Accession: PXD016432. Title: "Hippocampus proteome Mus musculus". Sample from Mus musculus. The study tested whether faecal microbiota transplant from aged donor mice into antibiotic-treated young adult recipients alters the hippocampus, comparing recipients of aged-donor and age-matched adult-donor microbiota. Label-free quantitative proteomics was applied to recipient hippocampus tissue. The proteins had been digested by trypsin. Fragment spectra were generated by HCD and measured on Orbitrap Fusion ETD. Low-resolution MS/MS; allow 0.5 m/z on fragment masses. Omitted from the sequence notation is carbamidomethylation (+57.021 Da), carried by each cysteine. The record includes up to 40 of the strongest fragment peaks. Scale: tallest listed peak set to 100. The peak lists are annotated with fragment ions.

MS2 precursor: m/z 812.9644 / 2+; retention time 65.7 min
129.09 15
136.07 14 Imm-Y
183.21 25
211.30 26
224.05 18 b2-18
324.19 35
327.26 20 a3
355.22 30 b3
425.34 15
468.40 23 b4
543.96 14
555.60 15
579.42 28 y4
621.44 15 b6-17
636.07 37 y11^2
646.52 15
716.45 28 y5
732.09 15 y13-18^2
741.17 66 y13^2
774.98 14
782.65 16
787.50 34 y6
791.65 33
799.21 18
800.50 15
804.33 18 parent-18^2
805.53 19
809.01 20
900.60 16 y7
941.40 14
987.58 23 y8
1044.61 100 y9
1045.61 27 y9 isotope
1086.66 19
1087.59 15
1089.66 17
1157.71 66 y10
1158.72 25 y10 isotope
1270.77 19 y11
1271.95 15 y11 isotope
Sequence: [Carbamyl]-TPILLGSLAHQIYR [0.90]
Mods: carbamylation on the N-terminus
Matched intensity: 64%
Protein's organism: Mus musculus
Measured neutral mass: 1623.914 Da